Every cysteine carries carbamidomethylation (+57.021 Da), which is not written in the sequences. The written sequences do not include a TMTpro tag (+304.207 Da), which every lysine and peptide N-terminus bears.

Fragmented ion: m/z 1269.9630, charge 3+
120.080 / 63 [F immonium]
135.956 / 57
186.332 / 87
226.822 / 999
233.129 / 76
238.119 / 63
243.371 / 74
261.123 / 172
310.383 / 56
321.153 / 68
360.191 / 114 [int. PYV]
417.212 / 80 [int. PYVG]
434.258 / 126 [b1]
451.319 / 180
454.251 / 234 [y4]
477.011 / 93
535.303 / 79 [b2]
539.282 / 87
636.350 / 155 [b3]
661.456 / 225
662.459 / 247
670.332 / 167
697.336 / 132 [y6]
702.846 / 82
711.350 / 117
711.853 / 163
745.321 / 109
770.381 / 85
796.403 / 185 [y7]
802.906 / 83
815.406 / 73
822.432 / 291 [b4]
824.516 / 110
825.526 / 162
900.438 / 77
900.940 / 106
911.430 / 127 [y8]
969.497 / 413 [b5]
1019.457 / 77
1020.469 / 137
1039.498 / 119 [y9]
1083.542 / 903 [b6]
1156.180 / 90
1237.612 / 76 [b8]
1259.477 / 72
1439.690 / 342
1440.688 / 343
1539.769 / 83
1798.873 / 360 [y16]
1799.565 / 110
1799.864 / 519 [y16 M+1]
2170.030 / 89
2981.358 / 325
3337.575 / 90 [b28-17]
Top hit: ETTWFNPGTTSLAEGLPYVGLTEQDVQDAHAR
Assignment confidence: 0.90
Elemental formula: C162[13C]7H256N42[15N]2O56
Calculated monoisotopic mass: 3806.8712 Da
Mass error: -1.1 ppm
Bonds covered: 13 of 31
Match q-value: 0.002
Measured neutral mass: 3806.867 Da
Stretches of unproven order: P7-G8, T9-L16, P17-E23, Q27-D28, A29-R32

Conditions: The digestion used trypsin. Data were collected on Orbitrap Fusion Lumos.